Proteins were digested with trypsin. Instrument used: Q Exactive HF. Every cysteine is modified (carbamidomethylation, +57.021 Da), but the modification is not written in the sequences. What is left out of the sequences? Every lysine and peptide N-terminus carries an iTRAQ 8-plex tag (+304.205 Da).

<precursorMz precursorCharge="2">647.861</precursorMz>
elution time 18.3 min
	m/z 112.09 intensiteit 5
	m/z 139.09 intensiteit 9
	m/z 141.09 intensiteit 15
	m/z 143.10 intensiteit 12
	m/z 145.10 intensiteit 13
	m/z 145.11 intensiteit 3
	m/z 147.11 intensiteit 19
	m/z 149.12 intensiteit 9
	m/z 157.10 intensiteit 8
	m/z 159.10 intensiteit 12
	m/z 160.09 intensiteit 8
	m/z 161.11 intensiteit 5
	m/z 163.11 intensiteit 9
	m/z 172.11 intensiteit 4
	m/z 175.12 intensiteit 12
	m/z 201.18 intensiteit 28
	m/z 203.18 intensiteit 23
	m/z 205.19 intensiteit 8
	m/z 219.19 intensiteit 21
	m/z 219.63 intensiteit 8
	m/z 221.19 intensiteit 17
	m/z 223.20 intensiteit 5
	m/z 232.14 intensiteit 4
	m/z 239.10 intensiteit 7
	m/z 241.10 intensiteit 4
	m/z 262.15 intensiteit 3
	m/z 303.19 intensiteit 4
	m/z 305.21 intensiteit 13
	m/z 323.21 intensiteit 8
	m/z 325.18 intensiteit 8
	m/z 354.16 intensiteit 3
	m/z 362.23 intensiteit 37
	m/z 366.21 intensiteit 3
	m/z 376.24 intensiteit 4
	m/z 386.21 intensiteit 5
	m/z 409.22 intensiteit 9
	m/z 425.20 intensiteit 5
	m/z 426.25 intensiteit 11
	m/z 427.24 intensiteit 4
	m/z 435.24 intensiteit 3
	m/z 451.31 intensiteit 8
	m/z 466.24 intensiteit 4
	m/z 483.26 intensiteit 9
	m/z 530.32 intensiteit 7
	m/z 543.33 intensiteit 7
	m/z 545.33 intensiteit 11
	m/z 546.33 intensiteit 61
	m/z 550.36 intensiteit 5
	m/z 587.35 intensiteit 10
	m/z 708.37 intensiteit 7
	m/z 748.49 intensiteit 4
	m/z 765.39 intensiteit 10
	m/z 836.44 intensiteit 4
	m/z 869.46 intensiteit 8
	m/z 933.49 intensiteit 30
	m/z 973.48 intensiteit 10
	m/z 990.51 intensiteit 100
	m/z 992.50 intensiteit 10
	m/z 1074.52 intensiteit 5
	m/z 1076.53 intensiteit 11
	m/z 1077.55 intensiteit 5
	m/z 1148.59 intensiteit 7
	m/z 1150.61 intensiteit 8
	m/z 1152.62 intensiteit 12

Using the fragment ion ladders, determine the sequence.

The uncharged mass of the precursor at m/z 647.861 (2+) is 1293.707 Da.

y series | from C-terminus | start H2O + H+ (19.018):
y1 175.12: +156.10 = R
y2 232.14: +57.02 = G
y4 426.25: +194.11 = a mass that would fit P + P
y5 483.26: +57.01 = G
y7 708.37: +225.11 = a gap that may be P + Q (this step gives no order)
y8 765.39: +57.02 = G
y9 836.44: +71.05 = A
y10 933.49: +97.05 = P
Mass difference, last y ion to MH+: 361.22 = G with the terminal +304.21

In the b series, reading runs from the N-terminus and begins at a proton (1.007):
b1 362.23: +361.22 = G with the terminal +304.21
b3 530.32: +168.09 = a gap that may be A + P (this step gives no order)
b4 587.35: +57.03 = G
b 869.46: +282.11 = a gap, left open

These steps get as far as GPAG(225.11 Da)G(194.11 Da)GR, leaving the gaps open.

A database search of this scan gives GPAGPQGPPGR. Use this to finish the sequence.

225.11 = PQ (calculated 225.111)
194.11 = PP (calculated 194.106)
Its calculated mass is 1293.710 Da, and the precursor gives 1293.707.

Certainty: 0.99
Peak assignments: 362.23 is b1 | 933.49 is y10 | 175.12 is y1 | 426.25 is y4 | 587.35 is b4 | 765.39 is y8 | 409.22 is y4-NH3 | 483.26 is y5 | 869.46 is b7 | 530.32 is b3 | 708.37 is y7 | 112.09 is R-NH3 immonium | 232.14 is y2 | 836.44 is y9 | 466.24 is y5-NH3